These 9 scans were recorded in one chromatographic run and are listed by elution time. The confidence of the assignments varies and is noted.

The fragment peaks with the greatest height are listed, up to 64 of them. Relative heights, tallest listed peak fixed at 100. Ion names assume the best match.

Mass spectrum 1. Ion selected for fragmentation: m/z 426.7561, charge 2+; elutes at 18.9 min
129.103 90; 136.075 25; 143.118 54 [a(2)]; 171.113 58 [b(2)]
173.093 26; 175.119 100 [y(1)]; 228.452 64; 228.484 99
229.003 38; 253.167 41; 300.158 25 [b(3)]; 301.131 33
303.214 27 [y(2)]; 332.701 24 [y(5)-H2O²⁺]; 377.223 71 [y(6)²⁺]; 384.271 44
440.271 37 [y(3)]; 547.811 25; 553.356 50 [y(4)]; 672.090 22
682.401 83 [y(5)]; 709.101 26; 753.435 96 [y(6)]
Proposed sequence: VAELHKR
Match probability: 99%

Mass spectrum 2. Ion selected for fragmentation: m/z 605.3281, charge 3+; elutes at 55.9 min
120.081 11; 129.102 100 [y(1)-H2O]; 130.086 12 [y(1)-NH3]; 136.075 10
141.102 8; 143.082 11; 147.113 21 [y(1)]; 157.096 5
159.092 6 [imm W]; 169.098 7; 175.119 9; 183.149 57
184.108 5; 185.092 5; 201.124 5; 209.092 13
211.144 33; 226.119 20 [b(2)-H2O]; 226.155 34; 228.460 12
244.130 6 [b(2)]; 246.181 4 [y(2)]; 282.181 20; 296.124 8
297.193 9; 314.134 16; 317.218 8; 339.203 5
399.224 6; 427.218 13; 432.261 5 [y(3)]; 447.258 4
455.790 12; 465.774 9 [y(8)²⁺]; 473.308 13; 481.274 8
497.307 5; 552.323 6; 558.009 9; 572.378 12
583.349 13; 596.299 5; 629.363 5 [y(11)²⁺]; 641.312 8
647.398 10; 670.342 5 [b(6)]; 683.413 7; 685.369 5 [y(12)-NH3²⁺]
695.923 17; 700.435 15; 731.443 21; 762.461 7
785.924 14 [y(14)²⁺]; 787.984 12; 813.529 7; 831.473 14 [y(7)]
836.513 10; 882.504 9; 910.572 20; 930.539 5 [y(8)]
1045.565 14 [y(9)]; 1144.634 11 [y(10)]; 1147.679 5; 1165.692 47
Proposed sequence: DKPSEIVDVGDKVWVK
Match probability: 99%

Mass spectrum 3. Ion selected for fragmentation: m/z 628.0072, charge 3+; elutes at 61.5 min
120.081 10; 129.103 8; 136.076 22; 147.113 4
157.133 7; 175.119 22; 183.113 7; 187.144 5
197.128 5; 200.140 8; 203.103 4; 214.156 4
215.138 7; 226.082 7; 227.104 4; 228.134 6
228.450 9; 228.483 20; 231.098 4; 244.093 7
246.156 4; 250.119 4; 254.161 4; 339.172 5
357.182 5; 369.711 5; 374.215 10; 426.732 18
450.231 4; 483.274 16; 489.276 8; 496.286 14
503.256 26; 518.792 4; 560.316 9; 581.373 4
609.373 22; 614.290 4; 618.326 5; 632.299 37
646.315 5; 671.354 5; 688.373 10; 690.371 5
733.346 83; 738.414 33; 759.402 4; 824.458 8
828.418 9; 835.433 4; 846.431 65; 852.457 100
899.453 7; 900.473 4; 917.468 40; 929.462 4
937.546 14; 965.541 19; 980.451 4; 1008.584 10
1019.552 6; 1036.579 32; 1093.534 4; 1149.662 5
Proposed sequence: unassigned

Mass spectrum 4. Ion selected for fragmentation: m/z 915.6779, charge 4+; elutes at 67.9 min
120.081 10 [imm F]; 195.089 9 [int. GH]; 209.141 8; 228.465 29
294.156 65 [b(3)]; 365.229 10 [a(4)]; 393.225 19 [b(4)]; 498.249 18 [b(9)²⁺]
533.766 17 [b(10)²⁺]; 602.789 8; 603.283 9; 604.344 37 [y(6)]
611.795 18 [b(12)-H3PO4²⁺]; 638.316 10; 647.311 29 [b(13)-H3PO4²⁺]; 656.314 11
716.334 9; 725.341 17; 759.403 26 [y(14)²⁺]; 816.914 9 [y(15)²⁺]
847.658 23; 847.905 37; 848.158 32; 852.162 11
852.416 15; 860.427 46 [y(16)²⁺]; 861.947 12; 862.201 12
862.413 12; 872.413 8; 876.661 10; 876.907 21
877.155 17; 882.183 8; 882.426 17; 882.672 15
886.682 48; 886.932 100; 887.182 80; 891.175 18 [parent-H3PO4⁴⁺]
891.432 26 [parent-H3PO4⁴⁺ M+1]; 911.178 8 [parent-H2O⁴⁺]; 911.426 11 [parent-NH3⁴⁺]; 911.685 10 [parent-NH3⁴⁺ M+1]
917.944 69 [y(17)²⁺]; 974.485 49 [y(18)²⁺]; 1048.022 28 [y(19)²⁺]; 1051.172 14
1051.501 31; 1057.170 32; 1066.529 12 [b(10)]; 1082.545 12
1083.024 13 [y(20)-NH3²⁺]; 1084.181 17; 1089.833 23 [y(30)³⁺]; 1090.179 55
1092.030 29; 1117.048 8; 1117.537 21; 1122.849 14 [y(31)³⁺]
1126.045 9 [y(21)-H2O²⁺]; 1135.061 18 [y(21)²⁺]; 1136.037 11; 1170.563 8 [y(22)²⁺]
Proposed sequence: VGHVTERTDASS(ph)ASSFLDSDELERTGIDLGTTGR
Match probability: 35%
Other possibilities: VGHVTERTDAS(ph)SASSFLDSDELERTGIDLGTTGR, 25%; VGHVTERTDASSASS(ph)FLDSDELERTGIDLGTTGR, 15%; VGHVTERTDASSAS(ph)SFLDSDELERTGIDLGTTGR, 10%
The peaks do not settle the modification site.

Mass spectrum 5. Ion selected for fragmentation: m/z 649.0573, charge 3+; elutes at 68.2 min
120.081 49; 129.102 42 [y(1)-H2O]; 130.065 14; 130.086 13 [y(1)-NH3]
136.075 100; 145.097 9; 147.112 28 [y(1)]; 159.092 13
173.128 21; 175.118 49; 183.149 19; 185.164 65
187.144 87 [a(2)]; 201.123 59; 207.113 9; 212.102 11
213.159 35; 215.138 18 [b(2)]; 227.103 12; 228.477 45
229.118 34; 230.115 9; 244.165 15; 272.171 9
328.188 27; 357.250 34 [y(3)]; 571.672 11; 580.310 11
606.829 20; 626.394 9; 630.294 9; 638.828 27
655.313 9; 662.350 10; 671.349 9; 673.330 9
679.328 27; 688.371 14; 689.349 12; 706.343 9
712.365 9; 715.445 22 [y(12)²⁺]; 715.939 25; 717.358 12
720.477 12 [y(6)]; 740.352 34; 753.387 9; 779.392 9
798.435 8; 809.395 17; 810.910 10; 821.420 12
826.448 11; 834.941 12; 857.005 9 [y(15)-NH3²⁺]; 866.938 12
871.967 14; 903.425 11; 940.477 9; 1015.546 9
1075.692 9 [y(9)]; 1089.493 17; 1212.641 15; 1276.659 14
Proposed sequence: TLQTAPEKELIHLLPIK with an M+1 precursor
Match probability: 75%

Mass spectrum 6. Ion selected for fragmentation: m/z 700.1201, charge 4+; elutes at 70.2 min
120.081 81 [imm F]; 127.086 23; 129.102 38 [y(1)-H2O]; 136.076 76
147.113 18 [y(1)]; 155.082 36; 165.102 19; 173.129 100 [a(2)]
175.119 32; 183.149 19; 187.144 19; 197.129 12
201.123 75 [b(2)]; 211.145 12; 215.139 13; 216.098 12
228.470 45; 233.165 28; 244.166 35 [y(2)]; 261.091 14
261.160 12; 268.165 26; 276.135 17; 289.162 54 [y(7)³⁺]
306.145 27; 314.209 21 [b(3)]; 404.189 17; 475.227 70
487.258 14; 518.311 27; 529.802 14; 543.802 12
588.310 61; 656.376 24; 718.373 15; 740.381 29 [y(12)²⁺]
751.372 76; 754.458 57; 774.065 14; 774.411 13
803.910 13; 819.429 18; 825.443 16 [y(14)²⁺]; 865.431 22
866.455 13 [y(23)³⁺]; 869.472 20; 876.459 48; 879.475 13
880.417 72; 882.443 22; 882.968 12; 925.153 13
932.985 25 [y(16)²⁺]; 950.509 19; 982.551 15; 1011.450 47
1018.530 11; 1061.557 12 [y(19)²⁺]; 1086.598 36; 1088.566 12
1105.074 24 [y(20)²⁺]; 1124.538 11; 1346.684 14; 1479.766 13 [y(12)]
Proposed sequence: SILFQSSGLTNGIIEEKDIHEELPK
Match probability: 90%

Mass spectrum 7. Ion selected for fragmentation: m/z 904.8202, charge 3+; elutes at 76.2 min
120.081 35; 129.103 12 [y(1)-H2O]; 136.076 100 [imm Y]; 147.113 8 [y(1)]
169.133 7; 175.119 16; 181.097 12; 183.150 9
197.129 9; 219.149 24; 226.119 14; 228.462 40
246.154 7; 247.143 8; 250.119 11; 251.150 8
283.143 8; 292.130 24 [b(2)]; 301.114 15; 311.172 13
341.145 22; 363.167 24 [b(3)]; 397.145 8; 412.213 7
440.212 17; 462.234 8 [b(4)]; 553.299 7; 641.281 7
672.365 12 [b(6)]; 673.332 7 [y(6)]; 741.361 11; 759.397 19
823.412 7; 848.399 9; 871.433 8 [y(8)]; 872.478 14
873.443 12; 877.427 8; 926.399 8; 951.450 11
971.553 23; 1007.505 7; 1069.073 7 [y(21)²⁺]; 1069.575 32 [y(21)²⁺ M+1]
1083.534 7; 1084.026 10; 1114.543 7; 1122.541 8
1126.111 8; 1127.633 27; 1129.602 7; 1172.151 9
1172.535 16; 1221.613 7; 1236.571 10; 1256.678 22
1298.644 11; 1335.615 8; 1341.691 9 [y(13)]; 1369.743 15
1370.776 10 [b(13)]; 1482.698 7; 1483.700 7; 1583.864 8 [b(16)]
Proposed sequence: YQAVLPIQTGSLVAAAKEPTPWAGDK with an M+1 precursor
Match probability: 90%

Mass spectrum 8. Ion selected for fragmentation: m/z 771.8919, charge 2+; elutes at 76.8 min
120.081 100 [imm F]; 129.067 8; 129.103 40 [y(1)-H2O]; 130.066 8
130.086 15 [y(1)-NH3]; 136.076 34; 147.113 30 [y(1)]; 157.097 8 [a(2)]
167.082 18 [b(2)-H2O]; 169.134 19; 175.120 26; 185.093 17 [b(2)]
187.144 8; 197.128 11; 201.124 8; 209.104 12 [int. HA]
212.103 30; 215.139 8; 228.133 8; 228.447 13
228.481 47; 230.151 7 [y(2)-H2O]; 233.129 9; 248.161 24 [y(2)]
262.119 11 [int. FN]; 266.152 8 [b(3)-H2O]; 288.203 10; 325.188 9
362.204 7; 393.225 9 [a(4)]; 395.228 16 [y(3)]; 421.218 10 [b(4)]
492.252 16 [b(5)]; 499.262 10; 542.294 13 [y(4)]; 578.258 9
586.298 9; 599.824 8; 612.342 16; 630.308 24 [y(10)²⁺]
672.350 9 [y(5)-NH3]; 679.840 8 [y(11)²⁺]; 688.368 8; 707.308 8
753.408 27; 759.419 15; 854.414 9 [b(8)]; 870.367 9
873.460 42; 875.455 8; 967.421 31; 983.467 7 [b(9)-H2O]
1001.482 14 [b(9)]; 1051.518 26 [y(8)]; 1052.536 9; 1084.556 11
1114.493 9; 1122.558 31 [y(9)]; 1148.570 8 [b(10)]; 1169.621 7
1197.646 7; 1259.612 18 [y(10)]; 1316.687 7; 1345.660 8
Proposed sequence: PSVHAFNTFFFTK
Match probability: 99%

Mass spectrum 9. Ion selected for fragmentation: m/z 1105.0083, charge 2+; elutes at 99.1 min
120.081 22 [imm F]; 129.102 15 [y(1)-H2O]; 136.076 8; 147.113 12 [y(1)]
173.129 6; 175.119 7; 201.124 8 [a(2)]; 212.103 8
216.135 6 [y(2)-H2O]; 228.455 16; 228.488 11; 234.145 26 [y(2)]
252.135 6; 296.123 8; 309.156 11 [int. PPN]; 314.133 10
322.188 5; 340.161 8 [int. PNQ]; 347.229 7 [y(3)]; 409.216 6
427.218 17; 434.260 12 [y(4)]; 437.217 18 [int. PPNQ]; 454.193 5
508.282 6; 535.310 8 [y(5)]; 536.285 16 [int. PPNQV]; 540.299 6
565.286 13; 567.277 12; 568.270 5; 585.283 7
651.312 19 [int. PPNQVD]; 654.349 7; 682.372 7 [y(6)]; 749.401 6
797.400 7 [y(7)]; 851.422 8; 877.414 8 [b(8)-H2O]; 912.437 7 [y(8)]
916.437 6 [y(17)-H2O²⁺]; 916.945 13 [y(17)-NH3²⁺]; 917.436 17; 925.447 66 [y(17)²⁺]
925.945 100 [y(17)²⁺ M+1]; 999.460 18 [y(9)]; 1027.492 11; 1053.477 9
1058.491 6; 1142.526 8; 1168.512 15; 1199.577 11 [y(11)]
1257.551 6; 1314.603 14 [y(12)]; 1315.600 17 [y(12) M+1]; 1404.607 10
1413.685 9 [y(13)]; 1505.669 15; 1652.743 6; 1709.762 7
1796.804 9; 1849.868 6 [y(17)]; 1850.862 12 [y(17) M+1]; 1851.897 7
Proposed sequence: DLMPPNQVDSLSDDFTSLSK
Match probability: 90%

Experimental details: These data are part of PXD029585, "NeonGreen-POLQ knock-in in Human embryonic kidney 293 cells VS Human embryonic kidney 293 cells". The sample derives from Homo sapiens. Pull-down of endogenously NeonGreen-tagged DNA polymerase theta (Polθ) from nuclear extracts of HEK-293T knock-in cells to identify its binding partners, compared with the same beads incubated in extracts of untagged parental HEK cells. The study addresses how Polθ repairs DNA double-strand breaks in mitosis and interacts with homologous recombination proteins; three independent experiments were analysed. Sample details: strain: HEK-293T; material: nuclear extract; extract: mNeonGreen-Trap immunoprecipitation. Peptides were produced with trypsin as the protease. Spectra were recorded on Orbitrap Exploris 480 using HCD fragmentation.